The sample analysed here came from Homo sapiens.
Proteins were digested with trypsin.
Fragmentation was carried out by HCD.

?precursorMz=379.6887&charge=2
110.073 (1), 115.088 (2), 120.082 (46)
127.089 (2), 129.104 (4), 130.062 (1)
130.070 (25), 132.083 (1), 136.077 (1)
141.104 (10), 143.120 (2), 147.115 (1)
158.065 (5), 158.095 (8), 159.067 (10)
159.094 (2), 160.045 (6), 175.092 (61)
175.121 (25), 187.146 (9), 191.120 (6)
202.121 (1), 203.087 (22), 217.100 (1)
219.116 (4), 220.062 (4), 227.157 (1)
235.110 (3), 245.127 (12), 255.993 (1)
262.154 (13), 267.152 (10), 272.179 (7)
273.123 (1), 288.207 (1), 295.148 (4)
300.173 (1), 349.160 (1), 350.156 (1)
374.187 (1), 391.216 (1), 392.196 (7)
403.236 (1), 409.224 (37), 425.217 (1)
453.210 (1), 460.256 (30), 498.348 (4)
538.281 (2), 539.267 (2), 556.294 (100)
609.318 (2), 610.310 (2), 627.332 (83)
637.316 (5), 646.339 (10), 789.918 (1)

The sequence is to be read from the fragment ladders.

The precursor at m/z 379.6887 with charge 2+ has a neutral mass of 757.363 Da.

Take water plus a proton (19.018) as the start and read the y series from the C-terminus:
y1 175.121: +156.103 = R
y2 262.154: +87.033 = S
y3 409.224: +147.070 = F
y4 556.294: +147.070 = F
y5 627.332: +71.038 = A
Interval from the last y ion to the full peptide (MH+): 131.04 = M

In the b series, reading runs from the N-terminus and begins at a proton (1.007):
b2 203.087: +202.080 = a gap, perhaps A + M, or T + T
b3 350.156: +147.069 = F
What is left from the last b ion to MH+ less water: 390.20 = a gap that this step does not resolve

MAFFSR is the matched peptide, and its calculated mass is 757.358 Da.

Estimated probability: 0.99
Labelled peaks: 120.08 Imm-F, 158.10 y1-NH3+, 175.09 a2+, 175.12 y1+, 191.12 int AF-CO, 203.09 b2+, 217.10 int FS-H2O, 219.12 int AF, 235.11 int FS, 245.13 y2-NH3+, 262.15 y2+, 267.15 int FF-CO, 295.15 int FF, 350.16 b3+, 391.22 y3-H2O+, 392.20 y3-NH3+, 409.22 y3+, 538.28 y4-H2O+, 539.27 y4-NH3+, 556.29 y4+, 609.32 y5-H2O+, 610.31 y5-NH3+, 627.33 y5+